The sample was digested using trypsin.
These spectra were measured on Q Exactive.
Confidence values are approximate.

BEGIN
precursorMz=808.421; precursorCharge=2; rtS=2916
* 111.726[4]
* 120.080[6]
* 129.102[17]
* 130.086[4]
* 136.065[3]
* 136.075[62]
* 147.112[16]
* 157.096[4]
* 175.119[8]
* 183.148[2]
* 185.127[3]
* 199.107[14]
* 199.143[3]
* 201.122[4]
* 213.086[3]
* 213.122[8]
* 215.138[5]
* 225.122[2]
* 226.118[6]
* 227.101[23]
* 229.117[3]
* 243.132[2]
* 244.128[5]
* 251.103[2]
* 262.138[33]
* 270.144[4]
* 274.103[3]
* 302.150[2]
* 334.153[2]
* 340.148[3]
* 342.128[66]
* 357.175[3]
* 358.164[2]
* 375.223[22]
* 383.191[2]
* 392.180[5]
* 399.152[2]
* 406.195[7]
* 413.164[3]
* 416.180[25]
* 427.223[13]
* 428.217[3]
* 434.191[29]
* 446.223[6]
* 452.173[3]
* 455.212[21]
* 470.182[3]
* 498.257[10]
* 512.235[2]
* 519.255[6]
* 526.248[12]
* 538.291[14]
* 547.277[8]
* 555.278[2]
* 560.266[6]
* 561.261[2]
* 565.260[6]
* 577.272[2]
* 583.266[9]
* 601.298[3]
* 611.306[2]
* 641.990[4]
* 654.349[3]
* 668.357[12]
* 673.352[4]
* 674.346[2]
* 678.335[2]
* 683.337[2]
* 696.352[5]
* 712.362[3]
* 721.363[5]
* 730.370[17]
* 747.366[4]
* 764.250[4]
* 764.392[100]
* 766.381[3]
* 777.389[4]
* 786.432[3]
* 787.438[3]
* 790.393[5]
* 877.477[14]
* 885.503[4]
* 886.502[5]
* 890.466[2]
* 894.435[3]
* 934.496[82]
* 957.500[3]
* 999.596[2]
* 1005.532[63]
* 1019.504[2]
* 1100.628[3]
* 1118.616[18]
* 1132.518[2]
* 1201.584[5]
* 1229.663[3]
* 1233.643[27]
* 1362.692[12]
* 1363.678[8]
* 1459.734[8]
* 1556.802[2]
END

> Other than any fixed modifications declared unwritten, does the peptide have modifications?
The answer is no.

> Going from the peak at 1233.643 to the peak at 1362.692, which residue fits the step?
Gap 129.049: glutamate (E), residue mass 129.043.

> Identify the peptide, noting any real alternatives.
GVPEDLAGLPEYLSR (0.99)

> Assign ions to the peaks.
a2+ = 129.10, imm Y = 136.08, b2+ = 157.10, y1+ = 175.12, int(LA) = 185.13, int(PE-CO) = 199.11, int(LS) = 201.12, int(PE) = 227.10, int(DL) = 229.12, int(PED) = 342.13, int(DLAG) = 357.18, b4+ = 383.19, int(EYL) = 406.20, int(PEDL) = 455.21, int(PEDLA) = 526.25, y4+ = 538.29, b6+ = 611.31, y13++ = 730.37, y6-NH3+ = 747.37, y6+ = 764.39, y7+ = 877.48, y8+ = 934.50, y9+ = 1005.53, y10+ = 1118.62, y11+ = 1233.64, y12+ = 1362.69, y13+ = 1459.73

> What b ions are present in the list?
b2, b4 and b6.

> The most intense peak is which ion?
The annotation at m/z 764.392 is y6+, which stands for the last 6 residues (PEYLSR), charge 1+.

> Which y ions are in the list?
y1, y4, y6, y7, y8, y9, y10, y11, y12 and y13.

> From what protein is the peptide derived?
Ion transport domain-containing protein (A0A8C0RUL1), residues 86 to 100 (other genes whose proteins hold it: 1).